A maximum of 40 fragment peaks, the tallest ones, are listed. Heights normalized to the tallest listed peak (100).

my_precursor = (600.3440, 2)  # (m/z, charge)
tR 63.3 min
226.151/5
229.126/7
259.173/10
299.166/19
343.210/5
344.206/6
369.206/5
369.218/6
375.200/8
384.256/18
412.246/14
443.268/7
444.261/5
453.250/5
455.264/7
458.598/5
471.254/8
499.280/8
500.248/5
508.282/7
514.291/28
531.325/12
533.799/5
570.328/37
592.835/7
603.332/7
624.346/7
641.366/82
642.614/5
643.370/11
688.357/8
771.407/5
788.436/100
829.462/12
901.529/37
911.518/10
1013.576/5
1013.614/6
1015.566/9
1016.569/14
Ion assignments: 299.166 = b3, 343.210 = y3, 375.200 = int(NLF), 384.256 = a4, 412.246 = b4, 455.264 = int(ANLR), 508.282 = y9++, 570.328 = y5, 624.346 = y6-NH3, 641.366 = y6, 771.407 = y7-NH3, 788.436 = y7, 901.529 = y8, 1013.576 = b9, 1015.566 = y9
Call: ALNLFANLRPA
Chance of being right: 0.99
Chemical formula: C55H90N16O14; Calculated monoisotopic mass: 1198.6822 Da; Error: -7.3 ppm; Share of listed intensity explained: 64%; Bond coverage: 7 of 10; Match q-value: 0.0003; Measured neutral mass: 1198.673 Da; Order not shown by the fragments: A1-L2, N7-L8, P10-A11

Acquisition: Proteolysis was carried out with trypsin.